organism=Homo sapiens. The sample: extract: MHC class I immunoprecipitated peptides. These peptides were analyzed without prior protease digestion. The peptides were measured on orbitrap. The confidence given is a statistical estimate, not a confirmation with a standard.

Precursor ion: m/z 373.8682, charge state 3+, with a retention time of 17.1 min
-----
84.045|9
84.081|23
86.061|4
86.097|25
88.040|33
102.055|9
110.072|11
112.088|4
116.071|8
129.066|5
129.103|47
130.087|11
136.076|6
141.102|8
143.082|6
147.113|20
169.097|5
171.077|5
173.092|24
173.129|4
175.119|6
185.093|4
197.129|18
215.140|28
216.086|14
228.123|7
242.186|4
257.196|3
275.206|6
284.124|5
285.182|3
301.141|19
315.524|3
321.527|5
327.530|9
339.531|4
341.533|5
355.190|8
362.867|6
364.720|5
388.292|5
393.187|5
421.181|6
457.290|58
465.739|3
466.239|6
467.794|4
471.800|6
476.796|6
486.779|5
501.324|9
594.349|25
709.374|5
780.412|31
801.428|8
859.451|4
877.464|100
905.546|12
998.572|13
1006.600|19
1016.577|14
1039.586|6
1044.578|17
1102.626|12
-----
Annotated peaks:
84.045,immonium E-H2O
84.081,immonium K-NH3
86.097,immonium L/I
88.040,immonium D
102.055,a(1)+
110.072,immonium H
112.088,immonium R-NH3
175.119,y(1)+
215.140,a(2)+
284.124,internal PAD
355.190,y(6)++
421.181,internal PADH
457.290,y(4)+
594.349,y(5)+
709.374,y(6)+
780.412,y(7)+
859.451,y(8)-H2O+
877.464,y(8)+
Peptide call: ELPADHPKGR
Match confidence: high, 99%
Other contenders: none in contention
PTMs: none | Share of listed intensity explained: 48% | Cleavages seen: 6 of 9 | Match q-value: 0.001 | From protein: Serine/threonine-protein kinase N1 (PKN1, Q16512) | Protein positions: 277-286 | Precursor neutral mass: 1118.583 Da